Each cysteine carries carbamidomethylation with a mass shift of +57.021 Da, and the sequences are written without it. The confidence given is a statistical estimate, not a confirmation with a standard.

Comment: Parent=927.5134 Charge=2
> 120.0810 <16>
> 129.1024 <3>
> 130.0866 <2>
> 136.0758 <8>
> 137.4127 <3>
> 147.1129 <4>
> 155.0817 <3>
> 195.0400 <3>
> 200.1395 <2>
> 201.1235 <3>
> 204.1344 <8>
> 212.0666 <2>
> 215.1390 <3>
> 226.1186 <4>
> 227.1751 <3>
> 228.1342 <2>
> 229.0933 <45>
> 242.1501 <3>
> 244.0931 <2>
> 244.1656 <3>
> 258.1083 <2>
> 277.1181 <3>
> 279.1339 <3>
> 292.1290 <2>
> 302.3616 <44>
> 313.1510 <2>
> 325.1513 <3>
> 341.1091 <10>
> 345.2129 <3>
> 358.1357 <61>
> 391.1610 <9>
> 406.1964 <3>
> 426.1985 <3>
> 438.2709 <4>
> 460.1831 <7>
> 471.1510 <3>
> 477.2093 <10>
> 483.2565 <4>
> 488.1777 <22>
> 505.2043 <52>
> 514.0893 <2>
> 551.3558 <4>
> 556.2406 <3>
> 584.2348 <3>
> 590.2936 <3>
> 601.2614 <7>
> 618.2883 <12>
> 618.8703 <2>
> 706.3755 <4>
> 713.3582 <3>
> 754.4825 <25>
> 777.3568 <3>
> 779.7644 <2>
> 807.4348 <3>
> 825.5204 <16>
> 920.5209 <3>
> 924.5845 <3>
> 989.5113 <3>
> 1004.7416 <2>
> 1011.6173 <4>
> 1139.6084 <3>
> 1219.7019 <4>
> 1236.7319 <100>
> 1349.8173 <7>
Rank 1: NNEFIPQSVAPINLIGK (99%)
Mods: none
Molecular formula: C84H136N22O25
Calculated monoisotopic mass: 1853.0047 Da
Share of listed intensity explained: 77%
Bonds covered: 10 of 16
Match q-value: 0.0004
Ion assignments:
* 120.0810 = imm. F
* 129.1024 = y1-H2O
* 130.0866 = y1-NH3
* 147.1129 = y1
* 200.1395 = internal IN-CO
* 204.1344 = y2
* 212.0666 = b2-NH3
* 226.1186 = internal PQ
* 227.1751 = internal LI
* 228.1342 = internal IN
* 229.0933 = b2
* 244.0931 = internal NE
* 277.1181 = internal EF
* 313.1510 = internal PQS
* 341.1091 = b3-NH3
* 358.1357 = b3
* 391.1610 = internal NEF
* 438.2709 = internal PINL
* 477.2093 = a4
* 483.2565 = internal PQSVA
* 488.1777 = b4-NH3
* 505.2043 = b4
* 551.3558 = internal PINLI
* 590.2936 = a5
* 601.2614 = b5-NH3
* 618.2883 = b5
* 618.8703 = y12^2
* 754.4825 = y7
* 825.5204 = y8
* 924.5845 = y9
* 1011.6173 = y10
* 1219.7019 = y12-NH3
* 1236.7319 = y12
* 1349.8173 = y13

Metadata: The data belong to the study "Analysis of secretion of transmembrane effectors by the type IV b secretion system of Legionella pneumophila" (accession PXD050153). Material from Legionella pneumophila was analysed. The study asks how transmembrane-domain effectors of Legionella pneumophila are secreted by the type IVb (Dot/Icm) secretion system. Bacterial crude membranes were separated on a sucrose density gradient into 12 fractions, and fractions were analysed by in-gel digestion and LC-MS/MS to profile effector localisation. Some inner membrane samples were urea-extracted before analysis. Digestion: trypsin. Instrument: Q Exactive (fragmentation by HCD).